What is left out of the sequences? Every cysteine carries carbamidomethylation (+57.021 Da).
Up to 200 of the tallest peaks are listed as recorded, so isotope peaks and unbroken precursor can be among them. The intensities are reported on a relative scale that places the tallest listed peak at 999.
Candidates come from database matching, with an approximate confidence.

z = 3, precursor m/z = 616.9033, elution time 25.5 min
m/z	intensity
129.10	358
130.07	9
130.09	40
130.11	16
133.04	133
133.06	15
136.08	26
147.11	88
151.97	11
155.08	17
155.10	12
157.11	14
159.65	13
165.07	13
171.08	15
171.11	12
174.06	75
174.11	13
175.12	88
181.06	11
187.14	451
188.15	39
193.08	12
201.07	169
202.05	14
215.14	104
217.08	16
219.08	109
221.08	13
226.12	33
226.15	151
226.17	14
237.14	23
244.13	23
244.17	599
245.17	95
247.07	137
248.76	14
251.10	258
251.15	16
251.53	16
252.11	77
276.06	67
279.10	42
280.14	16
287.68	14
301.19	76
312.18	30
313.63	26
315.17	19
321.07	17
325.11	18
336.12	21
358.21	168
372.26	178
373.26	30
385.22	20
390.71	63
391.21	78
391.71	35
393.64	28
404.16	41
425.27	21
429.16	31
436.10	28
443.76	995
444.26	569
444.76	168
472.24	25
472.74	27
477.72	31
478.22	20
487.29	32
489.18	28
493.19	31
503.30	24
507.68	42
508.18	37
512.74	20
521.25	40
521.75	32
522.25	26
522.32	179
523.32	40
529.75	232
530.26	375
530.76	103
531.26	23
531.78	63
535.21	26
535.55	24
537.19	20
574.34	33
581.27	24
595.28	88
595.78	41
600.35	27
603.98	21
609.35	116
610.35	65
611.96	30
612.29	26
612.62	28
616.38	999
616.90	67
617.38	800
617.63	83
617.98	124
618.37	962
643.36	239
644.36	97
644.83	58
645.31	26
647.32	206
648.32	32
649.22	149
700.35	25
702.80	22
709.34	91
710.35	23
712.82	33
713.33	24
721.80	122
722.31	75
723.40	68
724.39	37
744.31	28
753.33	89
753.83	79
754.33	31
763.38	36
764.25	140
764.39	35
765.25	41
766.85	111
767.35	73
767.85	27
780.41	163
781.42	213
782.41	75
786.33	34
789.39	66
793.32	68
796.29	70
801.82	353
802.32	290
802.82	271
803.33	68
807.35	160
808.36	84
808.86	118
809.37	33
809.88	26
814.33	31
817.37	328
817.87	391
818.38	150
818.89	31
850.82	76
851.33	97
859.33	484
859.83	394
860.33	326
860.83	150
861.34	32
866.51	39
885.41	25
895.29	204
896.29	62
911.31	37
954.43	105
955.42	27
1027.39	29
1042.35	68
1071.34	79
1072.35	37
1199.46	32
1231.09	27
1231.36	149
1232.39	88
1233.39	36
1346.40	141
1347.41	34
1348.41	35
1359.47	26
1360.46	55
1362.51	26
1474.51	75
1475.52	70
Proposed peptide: MDCGRCDFCCDKPK (0.99)
Modifications: only the fixed ones; Error: -0.0 ppm; Matched intensity: 29%; Backbone bonds with an ion: 10 of 13; Protein's organism: Homo sapiens; Neutral mass: 1847.688 Da; Order not fixed by the main ion series: G4-D7
Peak identities: 147.11 -> y1; 244.17 -> y2; 372.26 -> y3; 487.29 -> y4; 647.32 -> y5; 807.35 -> y6; 954.43 -> y7; 477.72 -> y7²⁺; 721.80 -> y11²⁺; 801.82 -> y12²⁺; 859.33 -> y13²⁺; 247.07 -> b2; 895.29 -> b7; 1042.35 -> b8; 129.10 -> y1-H2O; 130.09 -> y1-NH3; 226.15 -> y2-H2O; 793.32 -> y12-NH3²⁺; 850.82 -> y13-NH3²⁺; 219.08 -> a2; 616.90 -> p³⁺; 436.10 -> int CCD; 489.18 -> int DCGR; 133.04 -> imm. C(cam); 130.11 -> y1-H2O+i; 245.17 -> y2+i; 373.26 -> y3+i; 478.22 -> y7²⁺+i; 648.32 -> y5+i; 802.32 -> y12²⁺+i; 802.82 -> y12²⁺+2i; 859.83 -> y13²⁺+i; 860.33 -> y13²⁺+2i; 860.83 -> y13²⁺+3i; 896.29 -> b7+i

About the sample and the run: Material from Homo sapiens was analysed. Recorded for this sample: strain: U2OS; treatment: hydroxyurea; time: 2 h; extract: His10-SUMO-2 conjugate purification (denaturing). The enzyme used for digestion was trypsin. Fragmentation by HCD.